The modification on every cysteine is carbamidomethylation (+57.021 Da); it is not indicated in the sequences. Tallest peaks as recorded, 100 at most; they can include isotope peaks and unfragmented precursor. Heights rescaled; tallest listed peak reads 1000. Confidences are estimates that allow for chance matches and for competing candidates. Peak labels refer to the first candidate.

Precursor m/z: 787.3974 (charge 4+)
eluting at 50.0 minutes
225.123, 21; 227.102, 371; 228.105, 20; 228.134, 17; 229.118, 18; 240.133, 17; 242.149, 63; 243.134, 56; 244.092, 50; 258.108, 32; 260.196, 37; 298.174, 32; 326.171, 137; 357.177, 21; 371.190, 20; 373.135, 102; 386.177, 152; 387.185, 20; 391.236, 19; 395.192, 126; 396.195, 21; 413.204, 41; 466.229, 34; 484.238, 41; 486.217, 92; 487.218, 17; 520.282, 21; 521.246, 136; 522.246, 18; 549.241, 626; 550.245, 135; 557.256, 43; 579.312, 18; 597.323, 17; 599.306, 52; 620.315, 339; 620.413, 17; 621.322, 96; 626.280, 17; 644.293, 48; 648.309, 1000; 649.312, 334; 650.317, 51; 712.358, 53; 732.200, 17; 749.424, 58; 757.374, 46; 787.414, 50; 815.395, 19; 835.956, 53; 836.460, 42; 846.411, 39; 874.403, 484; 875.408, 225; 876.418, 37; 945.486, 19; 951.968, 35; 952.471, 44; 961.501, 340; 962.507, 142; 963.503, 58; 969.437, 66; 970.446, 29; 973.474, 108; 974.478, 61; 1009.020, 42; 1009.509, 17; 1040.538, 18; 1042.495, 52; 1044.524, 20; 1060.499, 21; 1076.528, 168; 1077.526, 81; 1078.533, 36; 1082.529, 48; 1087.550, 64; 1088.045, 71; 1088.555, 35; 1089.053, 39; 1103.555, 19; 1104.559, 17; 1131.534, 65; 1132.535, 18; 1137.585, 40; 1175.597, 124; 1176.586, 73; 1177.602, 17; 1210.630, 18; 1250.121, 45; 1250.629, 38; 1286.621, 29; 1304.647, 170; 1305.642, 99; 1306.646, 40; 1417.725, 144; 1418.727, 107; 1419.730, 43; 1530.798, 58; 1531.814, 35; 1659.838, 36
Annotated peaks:
648.309,b5
549.241,b4
874.403,b7
227.102,PE internal
961.501,y8
620.315,a5
649.312,b5 isotope
875.408,b7 isotope
1304.647,y11
1076.528,y9
386.177,b3
1417.725,y12
962.507,y8 isotope
326.171,VPE internal
521.246,a4
550.245,b4 isotope
1175.597,y10
973.474,b8
1418.727,y12 isotope
373.135,DQE internal
1305.642,y11 isotope
621.322,a5 isotope
486.217,LDQE internal
1077.526,y9 isotope
1088.045,y19(2+) isotope
1131.534,b10
1087.550,y19(2+)
974.478,b8 isotope
749.424,y6
963.503,y8 2nd isotope
1530.798,y13
243.134,EI internal
1042.495,b9-18
650.317,b5 2nd isotope
244.092,DQ internal
1250.121,y22(2+)
952.471,y16(2+) isotope
1419.730,y12 2nd isotope
413.204,PEVS internal
484.238,PEVSA internal
1306.646,y11 2nd isotope
1089.053,y19(2+) 3rd isotope
846.411,a7
1250.629,y22(2+) isotope
876.418,b7 2nd isotope
260.196,y2
1659.838,y14
1078.533,y9 2nd isotope
1088.555,y19(2+) 2nd isotope
951.968,y16(2+)
1531.814,y13 isotope
258.108,QE internal
1286.621,y11-18
357.177,LDQ internal
225.123,EI-18 internal
520.282,y4
1060.499,b9
228.105,PE internal isotope
371.190,QEI internal
387.185,EVSA internal
391.236,y3
522.246,a4 isotope
1132.535,b10 isotope
229.118,EV internal
487.218,LDQE internal isotope
597.323,PEVSAL internal
Sequence: RDNYVPEVSALDQEIIEVDPDTKEMLK (99%)
Mods: none
Elemental formula: C136H220N34O49S
Precursor error: +3.7 ppm
Matched intensity: 86%
Cleavages seen: 19 of 26
Protein: Small ribosomal subunit protein eS17 (RPS17, P08708)
Protein positions: 81-107
Organism: Homo sapiens
Order not shown by the fragments: R1-N3, P6-E7, D12-Q13, P20-D21, T22-K23, L26-K27

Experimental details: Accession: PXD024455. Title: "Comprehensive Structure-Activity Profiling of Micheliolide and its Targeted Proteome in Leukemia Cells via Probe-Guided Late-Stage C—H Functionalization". The sample is from Homo sapiens. Experimental condition: strain: M9-ENL1; material: cell lysate; extract: neutravidin pull-down with biotinylated micheliolide probe. Protein digestion was performed with trypsin. Mass spectrometer: Q Exactive Plus. Fragmentation method: HCD.